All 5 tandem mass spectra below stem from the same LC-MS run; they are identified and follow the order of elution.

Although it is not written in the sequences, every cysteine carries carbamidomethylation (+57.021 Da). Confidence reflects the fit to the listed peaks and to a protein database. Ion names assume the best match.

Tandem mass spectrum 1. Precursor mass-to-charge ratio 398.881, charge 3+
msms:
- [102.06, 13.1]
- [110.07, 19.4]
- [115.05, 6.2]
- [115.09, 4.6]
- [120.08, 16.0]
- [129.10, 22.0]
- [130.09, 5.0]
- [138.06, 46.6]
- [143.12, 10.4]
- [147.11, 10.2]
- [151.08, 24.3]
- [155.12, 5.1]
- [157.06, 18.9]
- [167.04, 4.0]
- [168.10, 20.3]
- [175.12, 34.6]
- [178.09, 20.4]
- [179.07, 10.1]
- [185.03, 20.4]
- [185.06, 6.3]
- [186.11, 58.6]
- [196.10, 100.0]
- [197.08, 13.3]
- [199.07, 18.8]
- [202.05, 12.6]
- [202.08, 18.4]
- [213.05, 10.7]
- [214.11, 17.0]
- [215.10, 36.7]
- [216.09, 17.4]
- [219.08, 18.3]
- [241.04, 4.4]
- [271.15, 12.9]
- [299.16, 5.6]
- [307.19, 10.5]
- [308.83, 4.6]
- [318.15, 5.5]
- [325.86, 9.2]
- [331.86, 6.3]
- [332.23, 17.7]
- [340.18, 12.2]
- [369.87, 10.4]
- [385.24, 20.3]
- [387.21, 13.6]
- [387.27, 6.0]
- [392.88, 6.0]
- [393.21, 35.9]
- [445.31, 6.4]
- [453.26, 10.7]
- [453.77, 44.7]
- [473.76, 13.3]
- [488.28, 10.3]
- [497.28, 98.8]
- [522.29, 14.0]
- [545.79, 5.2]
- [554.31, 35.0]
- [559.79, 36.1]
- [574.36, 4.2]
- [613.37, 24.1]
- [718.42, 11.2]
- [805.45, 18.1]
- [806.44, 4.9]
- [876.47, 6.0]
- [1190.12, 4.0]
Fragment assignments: y(1) = 175.12; y(3) = 387.27; y(5) = 613.37; y(5)++ = 307.19; y(6)++ = 385.24; y(7)++ = 453.77; y(8)++ = 497.28; y(8)+++ = 331.86; y(9)++ = 554.31; y(9)+++ = 369.87; b(2) = 202.08; y(8)-H2O++ = 488.28; y(9)-NH3++ = 545.79; b(2)-NH3 = 185.06; p-H2O+++ = 392.88; p-NH3+++ = 393.21; immonium E = 102.06; immonium H = 110.07
What it could be:
* SNSHRPELVR | very high, 99%

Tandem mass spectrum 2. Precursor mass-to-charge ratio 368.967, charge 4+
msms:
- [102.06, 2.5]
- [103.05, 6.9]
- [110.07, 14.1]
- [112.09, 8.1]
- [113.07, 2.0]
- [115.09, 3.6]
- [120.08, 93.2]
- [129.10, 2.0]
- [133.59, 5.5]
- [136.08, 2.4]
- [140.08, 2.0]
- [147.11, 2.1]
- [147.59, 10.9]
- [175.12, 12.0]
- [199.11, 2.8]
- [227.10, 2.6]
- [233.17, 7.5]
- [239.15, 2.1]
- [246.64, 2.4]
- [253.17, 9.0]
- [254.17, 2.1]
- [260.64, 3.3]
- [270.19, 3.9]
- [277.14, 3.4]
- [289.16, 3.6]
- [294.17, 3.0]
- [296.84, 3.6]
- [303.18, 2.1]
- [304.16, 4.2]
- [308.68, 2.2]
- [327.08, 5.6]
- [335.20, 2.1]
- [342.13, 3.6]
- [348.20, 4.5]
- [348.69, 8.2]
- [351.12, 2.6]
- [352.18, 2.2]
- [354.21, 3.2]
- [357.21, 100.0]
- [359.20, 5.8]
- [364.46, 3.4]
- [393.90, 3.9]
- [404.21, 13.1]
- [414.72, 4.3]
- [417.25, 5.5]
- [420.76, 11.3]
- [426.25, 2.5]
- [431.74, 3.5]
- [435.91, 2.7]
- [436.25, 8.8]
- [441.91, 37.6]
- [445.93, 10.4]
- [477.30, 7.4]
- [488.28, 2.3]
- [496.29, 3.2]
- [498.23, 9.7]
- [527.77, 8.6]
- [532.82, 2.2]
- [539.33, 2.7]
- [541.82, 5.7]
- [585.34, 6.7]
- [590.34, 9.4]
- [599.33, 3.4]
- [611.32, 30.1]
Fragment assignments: y(1) = 175.12; y(2) = 304.16; y(3) = 417.25; y(4) = 488.28; y(5) = 585.34; y(7)++ = 420.76; y(8)++ = 477.30; y(9)++ = 541.82; y(10)++ = 590.34; y(10)+++ = 393.90; y(11)+++ = 445.93; b(2) = 294.17; b(2)++ = 147.59; b(4)++ = 260.64; b(7)+++ = 296.84; y(9)-H2O++ = 532.82; b(2)-NH3 = 277.14; b(7)-NH3++ = 436.25; p-H2O++++ = 364.46; internal RPEL = 496.29; immonium E = 102.06; immonium H = 110.07; immonium R-NH3 = 112.09
What it could be:
* HRPELVRPALER | very high, 99%

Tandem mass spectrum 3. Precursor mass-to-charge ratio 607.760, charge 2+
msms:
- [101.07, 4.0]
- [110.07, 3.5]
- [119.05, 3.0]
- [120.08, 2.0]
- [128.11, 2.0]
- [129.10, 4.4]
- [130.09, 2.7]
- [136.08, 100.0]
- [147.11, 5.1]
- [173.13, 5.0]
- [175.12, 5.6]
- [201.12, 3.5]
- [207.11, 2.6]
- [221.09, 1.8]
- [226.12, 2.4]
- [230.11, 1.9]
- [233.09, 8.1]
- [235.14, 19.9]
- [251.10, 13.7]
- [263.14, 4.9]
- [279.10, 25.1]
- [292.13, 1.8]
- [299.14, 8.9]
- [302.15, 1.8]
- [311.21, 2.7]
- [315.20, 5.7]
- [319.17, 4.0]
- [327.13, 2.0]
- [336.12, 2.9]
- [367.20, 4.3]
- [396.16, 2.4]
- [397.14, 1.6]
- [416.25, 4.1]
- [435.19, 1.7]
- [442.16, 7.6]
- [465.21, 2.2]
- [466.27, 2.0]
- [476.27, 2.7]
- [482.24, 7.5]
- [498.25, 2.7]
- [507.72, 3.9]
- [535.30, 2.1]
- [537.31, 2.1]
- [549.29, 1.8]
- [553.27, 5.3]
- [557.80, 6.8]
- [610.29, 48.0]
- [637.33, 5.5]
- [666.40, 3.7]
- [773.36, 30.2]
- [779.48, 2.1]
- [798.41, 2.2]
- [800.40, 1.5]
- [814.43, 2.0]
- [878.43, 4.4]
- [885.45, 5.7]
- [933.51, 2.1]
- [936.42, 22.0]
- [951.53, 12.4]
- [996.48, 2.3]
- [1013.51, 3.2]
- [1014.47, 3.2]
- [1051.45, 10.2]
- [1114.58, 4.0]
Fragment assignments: y(1) = 175.12; y(3) = 319.17; y(4) = 482.24; y(6) = 610.29; y(7) = 773.36; y(8) = 936.42; y(9) = 1051.45; b(2) = 279.10; b(3) = 442.16; y(3)-NH3 = 302.15; y(4)-NH3 = 465.21; a(2) = 251.10; internal YG = 221.09; internal YGA = 292.13; internal YY-CO = 299.14; internal YY = 327.13; immonium Y = 136.08
What it could be:
* YDYYGAYGSR | very high, 99%
Probable co-eluting peptide: VYGDIIHTPAK, charge 2, m/z 607.33; its peaks: y(1) = 147.11; b(2) = 263.14; y(3) = 315.20; y(4) = 416.25; b(4) = 435.19; y(6) = 666.40; y(7) = 779.48; b(7) = 798.41; y(9) = 951.53

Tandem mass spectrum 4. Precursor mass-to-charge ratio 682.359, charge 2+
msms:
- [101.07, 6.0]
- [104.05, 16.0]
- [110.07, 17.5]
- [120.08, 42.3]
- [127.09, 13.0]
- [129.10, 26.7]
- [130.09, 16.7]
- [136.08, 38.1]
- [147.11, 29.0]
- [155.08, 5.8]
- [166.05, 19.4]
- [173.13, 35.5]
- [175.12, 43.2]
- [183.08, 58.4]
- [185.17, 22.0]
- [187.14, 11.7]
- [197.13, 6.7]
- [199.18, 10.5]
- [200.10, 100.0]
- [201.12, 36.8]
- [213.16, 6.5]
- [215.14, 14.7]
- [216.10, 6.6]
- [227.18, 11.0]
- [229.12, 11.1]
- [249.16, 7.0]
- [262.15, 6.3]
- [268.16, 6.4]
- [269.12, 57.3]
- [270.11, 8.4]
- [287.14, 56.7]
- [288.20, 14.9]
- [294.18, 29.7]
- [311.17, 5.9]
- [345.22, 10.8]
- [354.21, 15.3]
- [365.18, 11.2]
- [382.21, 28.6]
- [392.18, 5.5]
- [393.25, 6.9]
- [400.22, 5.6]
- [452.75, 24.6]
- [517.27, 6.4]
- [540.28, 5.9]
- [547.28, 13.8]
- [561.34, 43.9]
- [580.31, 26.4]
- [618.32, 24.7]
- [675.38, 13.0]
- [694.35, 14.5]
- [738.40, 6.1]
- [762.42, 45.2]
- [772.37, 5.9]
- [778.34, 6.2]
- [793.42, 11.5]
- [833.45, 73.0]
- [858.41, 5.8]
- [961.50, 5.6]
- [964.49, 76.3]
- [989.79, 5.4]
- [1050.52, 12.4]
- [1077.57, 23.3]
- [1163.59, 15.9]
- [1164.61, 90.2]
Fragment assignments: y(1) = 147.11; y(2) = 294.18; y(3) = 393.25; y(5) = 561.34; y(6) = 675.38; y(7) = 762.42; y(8) = 833.45; y(9) = 964.49; y(10) = 1077.57; y(11) = 1164.61; b(2) = 200.10; b(3) = 287.14; b(4) = 400.22; y(1)-H2O = 129.10; y(1)-NH3 = 130.09; b(2)-NH3 = 183.08; b(3)-H2O = 269.12; b(3)-NH3 = 270.11; b(4)-H2O = 382.21; internal SL-CO = 173.13; internal SL = 201.12; internal QS = 216.10; internal PAV = 268.16; immonium Q = 101.07; immonium M = 104.05; immonium F = 120.08
What it could be:
* AQSLMASNPAVFK | very high, 99%

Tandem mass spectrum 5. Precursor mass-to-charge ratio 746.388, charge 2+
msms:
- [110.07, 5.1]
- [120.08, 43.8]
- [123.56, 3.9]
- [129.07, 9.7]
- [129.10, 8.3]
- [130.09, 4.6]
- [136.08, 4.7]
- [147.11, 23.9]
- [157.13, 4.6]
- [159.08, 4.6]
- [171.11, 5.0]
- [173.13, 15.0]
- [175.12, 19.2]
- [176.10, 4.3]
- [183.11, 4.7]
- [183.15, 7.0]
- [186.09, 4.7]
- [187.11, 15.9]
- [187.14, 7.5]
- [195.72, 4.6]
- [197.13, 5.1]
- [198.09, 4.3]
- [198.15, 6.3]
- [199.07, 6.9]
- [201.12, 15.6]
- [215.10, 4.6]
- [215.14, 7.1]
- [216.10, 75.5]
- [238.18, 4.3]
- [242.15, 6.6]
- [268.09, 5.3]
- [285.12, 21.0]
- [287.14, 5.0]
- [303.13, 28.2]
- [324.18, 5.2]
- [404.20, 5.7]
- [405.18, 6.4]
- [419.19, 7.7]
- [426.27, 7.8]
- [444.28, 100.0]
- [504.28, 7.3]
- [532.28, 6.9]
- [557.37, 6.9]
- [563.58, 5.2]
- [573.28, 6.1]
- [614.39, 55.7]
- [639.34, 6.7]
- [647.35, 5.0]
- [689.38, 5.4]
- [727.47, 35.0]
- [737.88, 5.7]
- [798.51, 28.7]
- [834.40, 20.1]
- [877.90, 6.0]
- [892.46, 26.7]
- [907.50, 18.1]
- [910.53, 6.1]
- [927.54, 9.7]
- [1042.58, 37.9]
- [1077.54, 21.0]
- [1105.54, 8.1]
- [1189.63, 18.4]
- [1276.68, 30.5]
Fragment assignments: y(1) = 147.11; y(4) = 444.28; y(5) = 557.37; y(6) = 614.39; y(7) = 727.47; y(8) = 798.51; y(10) = 1042.58; y(12) = 1276.68; b(2) = 216.10; b(3) = 303.13; y(1)-H2O = 129.10; y(1)-NH3 = 130.09; y(4)-H2O = 426.27; y(9)-NH3 = 910.53; b(2)-H2O = 198.09; b(2)-NH3 = 199.07; b(3)-H2O = 285.12; p-NH3++ = 737.88; internal LG = 171.11; internal TV-CO = 173.13; internal TV-H2O = 183.11; internal TV = 201.12; internal ALG = 242.15; immonium F = 120.08
What it could be:
* TNSFDEALGLPTVK | very high, 99%

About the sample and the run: Sample source (organism): Homo sapiens. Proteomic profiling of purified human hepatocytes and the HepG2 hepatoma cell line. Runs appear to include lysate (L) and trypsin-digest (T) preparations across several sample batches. Sample details: method: Q Exactive, LC-MS/MS. Fragmentation was done with HCD.